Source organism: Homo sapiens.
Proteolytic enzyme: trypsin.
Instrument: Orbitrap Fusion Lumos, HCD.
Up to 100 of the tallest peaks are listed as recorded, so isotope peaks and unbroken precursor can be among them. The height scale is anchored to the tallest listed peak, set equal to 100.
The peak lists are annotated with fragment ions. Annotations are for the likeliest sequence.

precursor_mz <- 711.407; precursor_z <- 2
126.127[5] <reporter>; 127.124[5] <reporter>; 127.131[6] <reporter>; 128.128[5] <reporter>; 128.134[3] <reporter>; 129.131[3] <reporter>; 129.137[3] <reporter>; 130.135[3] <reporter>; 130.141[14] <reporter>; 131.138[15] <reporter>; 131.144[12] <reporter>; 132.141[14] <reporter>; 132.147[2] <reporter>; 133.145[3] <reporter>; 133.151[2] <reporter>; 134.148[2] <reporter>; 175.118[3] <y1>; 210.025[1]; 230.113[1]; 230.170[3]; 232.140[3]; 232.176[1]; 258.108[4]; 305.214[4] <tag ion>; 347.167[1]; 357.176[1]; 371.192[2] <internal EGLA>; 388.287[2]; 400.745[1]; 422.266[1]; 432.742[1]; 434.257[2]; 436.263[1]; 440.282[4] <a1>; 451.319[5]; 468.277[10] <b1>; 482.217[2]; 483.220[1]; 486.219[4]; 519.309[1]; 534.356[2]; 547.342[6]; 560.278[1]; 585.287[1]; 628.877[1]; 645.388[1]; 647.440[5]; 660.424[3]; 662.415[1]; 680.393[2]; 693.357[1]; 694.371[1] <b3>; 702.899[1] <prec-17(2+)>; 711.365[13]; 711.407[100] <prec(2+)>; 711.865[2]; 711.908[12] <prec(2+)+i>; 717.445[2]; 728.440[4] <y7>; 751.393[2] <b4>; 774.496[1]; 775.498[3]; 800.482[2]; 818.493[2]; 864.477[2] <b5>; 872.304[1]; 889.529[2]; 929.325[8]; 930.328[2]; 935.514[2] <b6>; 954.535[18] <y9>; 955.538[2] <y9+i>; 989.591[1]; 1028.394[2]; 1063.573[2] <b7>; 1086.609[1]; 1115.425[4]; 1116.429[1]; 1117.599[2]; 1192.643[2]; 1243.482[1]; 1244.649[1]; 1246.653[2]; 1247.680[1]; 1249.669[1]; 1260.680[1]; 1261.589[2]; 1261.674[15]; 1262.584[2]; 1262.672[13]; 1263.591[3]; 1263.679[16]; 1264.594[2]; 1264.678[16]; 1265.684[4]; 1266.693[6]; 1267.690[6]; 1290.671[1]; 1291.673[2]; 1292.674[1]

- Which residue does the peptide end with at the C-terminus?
  Arginine (R).

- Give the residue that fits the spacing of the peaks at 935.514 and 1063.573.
  Subtraction gives 128.059, which matches the residue mass of glutamine (Q) (128.059).

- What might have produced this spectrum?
  (tmtpro)-YPEGLAQLAR
ID confidence: 99%

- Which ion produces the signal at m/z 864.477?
  For m/z 864.477, the assignment is b5: the first 5 residues (YPEGL), charge 1+.

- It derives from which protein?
  V-type proton ATPase subunit d 1 (ATP6V0D1, P61421), residues 248 to 257.

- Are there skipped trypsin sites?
  No missed cleavages.